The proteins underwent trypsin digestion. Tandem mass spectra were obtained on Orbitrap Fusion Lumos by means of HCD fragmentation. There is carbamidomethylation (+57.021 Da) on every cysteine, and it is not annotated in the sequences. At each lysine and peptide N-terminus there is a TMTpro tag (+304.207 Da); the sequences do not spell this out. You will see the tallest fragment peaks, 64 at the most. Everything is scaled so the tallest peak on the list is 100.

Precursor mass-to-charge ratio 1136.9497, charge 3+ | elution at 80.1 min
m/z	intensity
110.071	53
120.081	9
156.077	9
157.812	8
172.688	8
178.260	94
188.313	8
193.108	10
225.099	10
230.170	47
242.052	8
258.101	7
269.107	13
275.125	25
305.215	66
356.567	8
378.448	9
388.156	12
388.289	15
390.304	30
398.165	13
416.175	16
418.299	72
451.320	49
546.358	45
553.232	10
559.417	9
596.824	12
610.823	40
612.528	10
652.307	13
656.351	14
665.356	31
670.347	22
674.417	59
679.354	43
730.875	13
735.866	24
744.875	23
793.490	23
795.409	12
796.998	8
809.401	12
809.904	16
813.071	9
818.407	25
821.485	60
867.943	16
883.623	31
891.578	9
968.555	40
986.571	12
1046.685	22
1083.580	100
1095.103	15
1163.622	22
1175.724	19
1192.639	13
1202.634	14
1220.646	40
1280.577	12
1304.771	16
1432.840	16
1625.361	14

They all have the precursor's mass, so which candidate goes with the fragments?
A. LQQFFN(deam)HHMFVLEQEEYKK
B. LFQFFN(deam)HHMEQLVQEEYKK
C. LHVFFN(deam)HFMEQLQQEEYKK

A, namely LQQFFN(deam)HHMFVLEQEEYKK. Totals of matched b and y ions: 20 for A, 7 for B and 7 for C.

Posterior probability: 0.99
Peak labels: H immonium at 110.07 | F immonium at 120.08 | int HM at 269.11 | int HH at 275.13 | cleaved tag at 305.22 | a(1) at 390.30 | int HMF at 416.18 | b(1) at 418.30 | y(1) at 451.32 | b(2) at 546.36 | int HHMF at 553.23 | b(7)++ at 610.82 | b(8)-H2O++ at 670.35 | b(3) at 674.42 | b(8)++ at 679.35 | b(9)-H2O++ at 735.87 | b(9)++ at 744.88 | a(4) at 793.49 | b(10)-H2O++ at 809.40 | b(10)-H2O++ isotope at 809.90 | b(10)++ at 818.41 | b(4) at 821.49 | b(11)++ at 867.94 | y(2) at 883.62 | b(5) at 968.56 | y(3) at 1046.69 | b(6) at 1083.58 | y(12)++ at 1095.10 | y(13)++ at 1163.62 | y(4) at 1175.72 | a(7) at 1192.64 | b(7)-H2O at 1202.63 | b(7) at 1220.65 | y(5) at 1304.77 | y(6) at 1432.84